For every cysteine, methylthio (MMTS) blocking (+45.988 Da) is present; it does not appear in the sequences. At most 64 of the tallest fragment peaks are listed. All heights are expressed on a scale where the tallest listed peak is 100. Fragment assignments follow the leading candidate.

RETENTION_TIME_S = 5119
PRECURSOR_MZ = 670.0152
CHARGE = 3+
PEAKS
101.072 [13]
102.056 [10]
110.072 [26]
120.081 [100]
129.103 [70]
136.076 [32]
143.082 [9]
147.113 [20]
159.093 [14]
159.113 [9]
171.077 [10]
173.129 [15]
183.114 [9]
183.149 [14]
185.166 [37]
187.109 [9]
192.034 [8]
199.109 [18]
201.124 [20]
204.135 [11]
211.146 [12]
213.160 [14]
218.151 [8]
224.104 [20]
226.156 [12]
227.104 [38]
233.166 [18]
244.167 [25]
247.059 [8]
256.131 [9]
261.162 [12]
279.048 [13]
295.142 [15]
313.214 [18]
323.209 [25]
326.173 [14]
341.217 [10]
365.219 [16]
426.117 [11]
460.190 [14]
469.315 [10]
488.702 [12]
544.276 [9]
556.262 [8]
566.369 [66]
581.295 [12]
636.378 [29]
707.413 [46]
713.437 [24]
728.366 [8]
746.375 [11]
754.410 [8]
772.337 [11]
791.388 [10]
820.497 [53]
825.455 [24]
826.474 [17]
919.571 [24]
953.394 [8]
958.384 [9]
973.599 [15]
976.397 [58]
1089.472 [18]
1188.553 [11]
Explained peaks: 147.113 y1, 218.151 y2, 365.219 y3, 183.114 y3^2+, 636.378 y6, 707.413 y7, 820.497 y8, 919.571 y9, 211.146 b2, 556.262 b5, 772.337 b7, 976.397 b9, 1089.472 b10, 1188.553 b11, 129.103 y1-H2O, 201.124 y2-NH3, 958.384 b9-H2O, 183.149 a2, 102.056 imm. E, 120.081 imm. F
Rank 1: LPTEDSEM[Oxidation]GLVLASALFAK
Confidence: 99%
Runners-up: none found
PTMs: oxidation on M8; Molecular formula: C89H146N20O30S; Calculated mass: 2007.0234 Da; Explained intensity: 43%; Bonds covered: 11 of 18; Protein: NADH-cytochrome b5 reductase 2 (MCR1, P36060); Measured neutral mass: 2007.024 Da; Stretches of unproven order: L1-P2, T3-D5, S6-E7, M8-G9, S14-L16

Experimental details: The sample analysed here came from Saccharomyces cerevisiae. Conditions of this sample: material: mitochondria; method: Orbitrap Exploris 480, DDA positive mode. Digestion: trypsin.